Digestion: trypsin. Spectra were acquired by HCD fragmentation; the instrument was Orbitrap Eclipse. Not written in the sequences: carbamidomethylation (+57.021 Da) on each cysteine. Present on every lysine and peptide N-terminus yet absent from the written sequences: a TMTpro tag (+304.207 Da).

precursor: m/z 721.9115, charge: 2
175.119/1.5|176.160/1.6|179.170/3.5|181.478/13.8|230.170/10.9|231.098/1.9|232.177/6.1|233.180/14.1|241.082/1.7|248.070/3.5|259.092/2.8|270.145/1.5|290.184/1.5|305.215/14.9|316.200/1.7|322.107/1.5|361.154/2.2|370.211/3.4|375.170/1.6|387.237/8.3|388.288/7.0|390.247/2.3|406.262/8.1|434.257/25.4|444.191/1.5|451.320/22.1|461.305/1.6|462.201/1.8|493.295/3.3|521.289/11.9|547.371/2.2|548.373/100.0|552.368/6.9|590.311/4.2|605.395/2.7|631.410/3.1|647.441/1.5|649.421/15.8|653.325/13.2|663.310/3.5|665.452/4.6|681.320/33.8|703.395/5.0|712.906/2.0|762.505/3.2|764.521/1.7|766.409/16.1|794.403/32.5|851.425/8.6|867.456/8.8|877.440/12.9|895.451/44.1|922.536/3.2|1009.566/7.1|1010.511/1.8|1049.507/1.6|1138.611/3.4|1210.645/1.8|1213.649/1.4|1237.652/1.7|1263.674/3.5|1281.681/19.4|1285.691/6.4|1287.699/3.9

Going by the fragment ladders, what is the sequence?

Neutral precursor mass: 1441.808 Da, from m/z 721.9115 at charge 2+.

y fragments, read from the C-terminus, starting with one water and one proton (19.018):
y1 451.320: +432.302 = K(+304.21)
y2 548.373: +97.053 = P
y3 649.421: +101.048 = T
y4 762.505: +113.084 = L/I
y5 922.536: +160.031 = C(+57.02)
y6 1009.566: +87.030 = S
The gap from the last y ion to the whole peptide (MH+) is 433.25, which corresponds to E with the terminal +304.21

The b ladder begins at 1.007 (a proton) and is read from the N-terminus:
b1 434.257: +433.250 = E with the terminal +304.21
b2 521.289: +87.032 = S
b3 681.320: +160.031 = C(+57.02)
b4 794.403: +113.083 = L/I
b5 895.451: +101.048 = T
Gap between the last b ion and the whole peptide (MH+, less water): 529.35 = a gap that may be K(+304.21) + P (this step gives no order)

Assigned peptide ESCLTPK, theoretical mass 1441.810 Da. Note that the steps do not separate L from I.

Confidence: confident, 99%
Marked peaks: y1 = 451.320; y2 = 548.373; y3 = 649.421; y4 = 762.505; y5 = 922.536; y6 = 1009.566; b1 = 434.257; b2 = 521.289; b3 = 681.320; b4 = 794.403; b5 = 895.451; y3-H2O = 631.410; b3-H2O = 663.310; b5-H2O = 877.440; a1 = 406.262; a2 = 493.295; a3 = 653.325; a4 = 766.409; a5 = 867.456; parent-H2O(2+) = 712.906; int. SC = 248.070; int. SCL = 361.154; int. CLT = 375.170; int. SCLT = 462.201; tag ion = 305.215